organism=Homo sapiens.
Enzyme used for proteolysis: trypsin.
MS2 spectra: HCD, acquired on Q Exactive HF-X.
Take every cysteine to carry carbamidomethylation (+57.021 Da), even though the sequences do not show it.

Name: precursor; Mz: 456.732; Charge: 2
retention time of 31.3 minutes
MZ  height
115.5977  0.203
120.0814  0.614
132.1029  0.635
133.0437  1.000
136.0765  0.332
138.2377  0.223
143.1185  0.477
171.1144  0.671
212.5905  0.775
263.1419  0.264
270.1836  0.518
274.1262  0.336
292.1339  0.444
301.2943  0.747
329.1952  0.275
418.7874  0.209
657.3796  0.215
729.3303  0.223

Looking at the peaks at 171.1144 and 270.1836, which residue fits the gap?
Gap 99.0692: valine (V), residue mass 99.0684.

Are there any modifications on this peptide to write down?
Nope.

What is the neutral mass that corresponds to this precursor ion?
Evaluating 2 × (m/z − 1.00728) gives 911.449 Da.

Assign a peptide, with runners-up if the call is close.
VAVYSTCL
Reliability: confident, 98%
Competing matches: none

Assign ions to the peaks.
y1 at 132.1029; imm(C(cam)) at 133.0437; imm(Y) at 136.0765; a2 at 143.1185; b2 at 171.1144; b3 at 270.1836; y2 at 292.1339

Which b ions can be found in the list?
b2 and b3.